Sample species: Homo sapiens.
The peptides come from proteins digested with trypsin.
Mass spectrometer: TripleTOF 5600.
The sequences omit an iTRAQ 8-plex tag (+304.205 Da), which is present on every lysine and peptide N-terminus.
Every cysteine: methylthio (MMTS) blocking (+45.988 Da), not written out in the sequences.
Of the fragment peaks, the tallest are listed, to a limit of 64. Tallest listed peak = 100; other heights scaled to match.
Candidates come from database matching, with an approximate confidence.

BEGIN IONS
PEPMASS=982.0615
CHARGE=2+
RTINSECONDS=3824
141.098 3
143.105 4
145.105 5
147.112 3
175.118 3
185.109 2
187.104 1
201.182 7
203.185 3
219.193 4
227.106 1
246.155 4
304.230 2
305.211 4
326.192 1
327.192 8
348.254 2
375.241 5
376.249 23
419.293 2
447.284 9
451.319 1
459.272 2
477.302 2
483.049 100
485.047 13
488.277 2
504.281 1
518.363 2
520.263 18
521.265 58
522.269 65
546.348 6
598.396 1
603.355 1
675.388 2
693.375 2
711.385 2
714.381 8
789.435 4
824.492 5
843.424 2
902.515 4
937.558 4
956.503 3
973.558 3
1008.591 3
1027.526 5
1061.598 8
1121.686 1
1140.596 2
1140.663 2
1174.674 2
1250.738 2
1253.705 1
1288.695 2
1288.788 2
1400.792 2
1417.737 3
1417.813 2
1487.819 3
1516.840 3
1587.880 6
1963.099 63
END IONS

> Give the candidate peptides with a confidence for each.
AAVENLPTFLVELSR
Estimated probability: 99%

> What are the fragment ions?
175.12 y1, 375.24 y3, 504.28 y4, 603.36 y5, 1061.60 y9, 1174.67 y10, 1516.84 y13, 1587.88 y14, 376.25 b1, 447.28 b2, 546.35 b3, 675.39 b4, 789.44 b5, 902.52 b6, 348.25 a1, 419.29 a2, 518.36 a3, 973.56 precursor-NH3++, 1963.10 precursor, 305.21 cleaved tag
Another precursor seems to contribute: ATSFLLALEPELEAR, charge 2, m/z 982.56; its peaks: 246.16 y2, 488.28 y4, 937.56 b6, 956.50 y8, 1121.69 b8, 1253.71 y11